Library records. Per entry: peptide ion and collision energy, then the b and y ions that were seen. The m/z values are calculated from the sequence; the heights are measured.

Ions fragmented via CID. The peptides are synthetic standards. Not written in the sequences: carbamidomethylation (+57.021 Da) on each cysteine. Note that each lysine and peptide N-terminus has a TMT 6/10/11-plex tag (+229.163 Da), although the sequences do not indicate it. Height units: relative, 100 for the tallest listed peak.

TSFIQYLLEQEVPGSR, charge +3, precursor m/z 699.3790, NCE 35
m/z 416.2252, Int. 100 "y4" / m/z 418.2499, Int. 2 "b2" / m/z 515.2936, Int. 17 "y5" / m/z 564.3064, Int. 3 "y10(2+)" / m/z 644.3362, Int. 6 "y6" / m/z 645.8381, Int. 3 "y11(2+)" / m/z 678.4024, Int. 5 "b4" / m/z 772.3948, Int. 6 "y7" / m/z 806.4610, Int. 2 "b5" / m/z 901.4374, Int. 3 "y8" /
m/z 969.5243, Int. 5 "b6" / m/z 1014.5214, Int. 3 "y9" / m/z 1082.6084, Int. 5 "b7" / m/z 1195.6924, Int. 6 "b8" / m/z 1324.7350, Int. 3 "b9"

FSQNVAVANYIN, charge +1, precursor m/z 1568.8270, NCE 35
m/z 592.3292, Int. 6 "b3" / m/z 706.3721, Int. 22 "b4" / m/z 805.4406, Int. 39 "b5" / m/z 876.4777, Int. 48 "b6" / m/z 975.5461, Int. 73 "b7" / m/z 1046.5833, Int. 40 "b8" / m/z 1160.6261, Int. 36 "b9" / m/z 1323.6895, Int. 69 "b10" / m/z 1436.7736, Int. 100 "b11"

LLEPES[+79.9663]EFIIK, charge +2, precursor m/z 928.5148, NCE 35
m/z 343.2543, Int. 52 "b1" / m/z 376.2757, Int. 36 "y1" / m/z 456.3383, Int. 79 "b2" / m/z 489.3598, Int. 29 "y2" / m/z 523.2803, Int. 5 "y6(2+)" / m/z 585.3809, Int. 100 "b3" / m/z 602.4438, Int. 12 "y3" / m/z 682.4337, Int. 2 "b4" / m/z 700.8492, Int. 36 "y9(2+)" / m/z 749.5123, Int. 14 "y4" /
m/z 757.3912, Int. 10 "y10(2+)" / m/z 811.4763, Int. 17 "b5" / m/z 878.5549, Int. 40 "y5" / m/z 1045.5532, Int. 5 "y6" / m/z 1107.5172, Int. 2 "b7" / m/z 1174.5958, Int. 36 "y7" / m/z 1254.5857, Int. 5 "b8" / m/z 1271.6486, Int. 36 "y8" / m/z 1367.6697, Int. 7 "b9" / m/z 1400.6912, Int. 2 "y9" /
m/z 1480.7538, Int. 10 "b10" / m/z 1513.7753, Int. 5 "y10"

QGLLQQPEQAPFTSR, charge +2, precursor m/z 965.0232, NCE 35
m/z 358.2288, Int. 15 "b1" / m/z 363.1987, Int. 2 "y3" / m/z 415.2502, Int. 18 "b2" / m/z 510.2671, Int. 2 "y4" / m/z 528.3343, Int. 36 "b3" / m/z 607.3198, Int. 35 "y5" / m/z 641.4184, Int. 32 "b4" / m/z 678.3569, Int. 17 "y6" / m/z 769.4769, Int. 45 "b5" / m/z 786.4125, Int. 12 "y14(2+)" /
m/z 806.4155, Int. 23 "y7" / m/z 897.5355, Int. 79 "b6" / m/z 935.4581, Int. 5 "y8" / m/z 994.5883, Int. 1 "b7" / m/z 1032.5109, Int. 100 "y9" / m/z 1123.6309, Int. 19 "b8" / m/z 1160.5695, Int. 24 "y10" / m/z 1251.6895, Int. 21 "b9" / m/z 1288.6281, Int. 26 "y11" / m/z 1322.7266, Int. 36 "b10" /
m/z 1401.7122, Int. 28 "y12" / m/z 1514.7961, Int. 5 "y13" / m/z 1566.8478, Int. 2 "b12" / m/z 1571.8176, Int. 26 "y14" / m/z 1667.8954, Int. 1 "b13" / m/z 1754.9275, Int. 4 "b14"

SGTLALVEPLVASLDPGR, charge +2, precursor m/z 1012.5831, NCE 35
m/z 317.2022, Int. 1 "b1" / m/z 329.1932, Int. 64 "y3" / m/z 374.2237, Int. 2 "b2" / m/z 475.2714, Int. 8 "b3" / m/z 588.3555, Int. 16 "b4" / m/z 644.3362, Int. 3 "y6" / m/z 659.3926, Int. 31 "b5" / m/z 715.3734, Int. 6 "y7" / m/z 772.4766, Int. 32 "b6" / m/z 814.4418, Int. 2 "y8" /
m/z 871.5450, Int. 33 "b7" / m/z 927.5258, Int. 1 "y9" / m/z 1000.5876, Int. 30 "b8" / m/z 1024.5786, Int. 24 "y10" / m/z 1097.6404, Int. 1 "b9" / m/z 1153.6212, Int. 21 "y11" / m/z 1210.7245, Int. 5 "b10" / m/z 1252.6896, Int. 21 "y12" / m/z 1309.7928, Int. 9 "b11" / m/z 1365.7737, Int. 12 "y13" /
m/z 1380.8300, Int. 6 "b12" / m/z 1436.8108, Int. 12 "y14" / m/z 1467.8621, Int. 2 "b13" / m/z 1549.8948, Int. 4 "y15" / m/z 1580.9460, Int. 2 "b14" / m/z 1650.9425, Int. 1 "y16" / m/z 1695.9730, Int. 100 "b15" / m/z 1707.9640, Int. 3 "y17"

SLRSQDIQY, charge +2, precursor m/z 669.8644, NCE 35
m/z 310.1397, Int. 2 "y2" / m/z 317.2022, Int. 2 "b1" / m/z 337.2133, Int. 1 "b4(2+)" / m/z 401.2426, Int. 4 "b5(2+)" / m/z 423.2238, Int. 12 "y3" / m/z 430.2863, Int. 2 "b2" / m/z 458.7561, Int. 63 "b6(2+)" / m/z 515.2982, Int. 14 "b7(2+)" / m/z 538.2507, Int. 1 "y4" / m/z 579.3275, Int. 100 "b8(2+)" /
m/z 586.3874, Int. 3 "b3" / m/z 801.4780, Int. 2 "b5" / m/z 909.4424, Int. 2 "y7" / m/z 916.5049, Int. 8 "b6" / m/z 1022.5266, Int. 4 "y8" / m/z 1029.5890, Int. 9 "b7" / m/z 1157.6476, Int. 1 "b8"

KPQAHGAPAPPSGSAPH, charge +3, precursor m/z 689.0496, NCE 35
m/z 234.6137, Int. 13 "y5(2+)" / m/z 253.1295, Int. 13 "y2" / m/z 375.1825, Int. 2 "y8(2+)" / m/z 442.2919, Int. 3 "b4(2+)" / m/z 468.2201, Int. 1 "y5" / m/z 510.8214, Int. 13 "b5(2+)" / m/z 539.3321, Int. 25 "b6(2+)" / m/z 555.2521, Int. 1 "y6" / m/z 574.8506, Int. 47 "b7(2+)" / m/z 587.4281, Int. 8 "b1" /
m/z 591.7861, Int. 2 "y13(2+)" / m/z 623.3770, Int. 5 "b8(2+)" / m/z 627.3047, Int. 2 "y14(2+)" / m/z 652.3049, Int. 3 "y7" / m/z 658.8956, Int. 45 "b9(2+)" / m/z 707.4220, Int. 3 "b10(2+)" / m/z 739.8604, Int. 2 "y16(2+)" / m/z 749.3577, Int. 17 "y8" / m/z 799.4644, Int. 3 "b12(2+)" / m/z 812.5394, Int. 2 "b3" /
m/z 820.3948, Int. 2 "y9" / m/z 827.9751, Int. 4 "b13(2+)" / m/z 871.4911, Int. 13 "b14(2+)" / m/z 883.5765, Int. 7 "b4" / m/z 907.0097, Int. 100 "b15(2+)" / m/z 917.4476, Int. 20 "y10" / m/z 955.5361, Int. 4 "b16(2+)" / m/z 988.4847, Int. 2 "y11" / m/z 1020.6355, Int. 2 "b5" / m/z 1045.5061, Int. 5 "y12" /
m/z 1148.6941, Int. 6 "b7" / m/z 1316.7839, Int. 5 "b9"

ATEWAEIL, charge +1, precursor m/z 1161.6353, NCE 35
m/z 402.2550, Int. 3 "b2" / m/z 531.2976, Int. 18 "b3" / m/z 717.3769, Int. 20 "b4" / m/z 760.3876, Int. 2 "y6" / m/z 788.4140, Int. 27 "b5" / m/z 917.4566, Int. 95 "b6" / m/z 1030.5406, Int. 100 "b7"

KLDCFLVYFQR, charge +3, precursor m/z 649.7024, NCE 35
m/z 294.2177, Int. 5 "b1(2+)" / m/z 303.1775, Int. 1 "y2" / m/z 350.7597, Int. 4 "b2(2+)" / m/z 408.2732, Int. 100 "b3(2+)" / m/z 450.2459, Int. 4 "y3" / m/z 488.2885, Int. 15 "b4(2+)" / m/z 561.8228, Int. 19 "b5(2+)" / m/z 587.4281, Int. 2 "b1" / m/z 613.3093, Int. 14 "y4" / m/z 618.3647, Int. 31 "b6(2+)" /
m/z 667.8990, Int. 55 "b7(2+)" / m/z 712.3777, Int. 15 "y5" / m/z 749.4306, Int. 29 "b8(2+)" / m/z 815.5391, Int. 2 "b3" / m/z 822.9648, Int. 6 "b9(2+)" / m/z 825.4617, Int. 10 "y6" / m/z 886.9941, Int. 8 "b10(2+)" / m/z 972.5302, Int. 5 "y7" / m/z 1132.5608, Int. 26 "y8" / m/z 1247.5878, Int. 2 "y9" /
m/z 1334.7906, Int. 1 "b7" / m/z 1360.6719, Int. 2 "y10"